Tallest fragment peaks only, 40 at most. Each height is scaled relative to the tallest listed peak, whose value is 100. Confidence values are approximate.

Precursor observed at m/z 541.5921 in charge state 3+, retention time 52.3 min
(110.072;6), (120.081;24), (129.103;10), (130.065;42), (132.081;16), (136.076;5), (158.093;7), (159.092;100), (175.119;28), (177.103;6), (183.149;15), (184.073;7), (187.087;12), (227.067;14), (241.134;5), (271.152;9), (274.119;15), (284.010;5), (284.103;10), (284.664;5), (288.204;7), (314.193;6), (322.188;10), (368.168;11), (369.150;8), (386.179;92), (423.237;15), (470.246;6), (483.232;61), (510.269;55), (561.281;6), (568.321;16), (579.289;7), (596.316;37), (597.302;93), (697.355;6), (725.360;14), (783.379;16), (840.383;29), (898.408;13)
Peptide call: RNDPIEDWSSTFR
Reliability: 99%
Molecular formula: C70H103N21O24 | Error: +3.7 ppm | Taxon: Homo sapiens | Residues the ladder does not order: R1-N2
Labelled peaks:
m/z 120.081: imm. F
m/z 158.093: y1-NH3
m/z 159.092: imm. W
m/z 175.119: y1
m/z 271.152: b2
m/z 274.119: int. WS
m/z 322.188: y2
m/z 368.168: b3-H2O
m/z 369.150: b3-NH3
m/z 386.179: b3
m/z 423.237: y3
m/z 483.232: b4
m/z 510.269: y4
m/z 568.321: a5
m/z 579.289: b5-NH3
m/z 596.316: b5
m/z 597.302: y5
m/z 725.360: b6
m/z 783.379: y6
m/z 840.383: b7
m/z 898.408: y7

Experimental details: The sample under study is from Homo sapiens. Fragmentation used: HCD.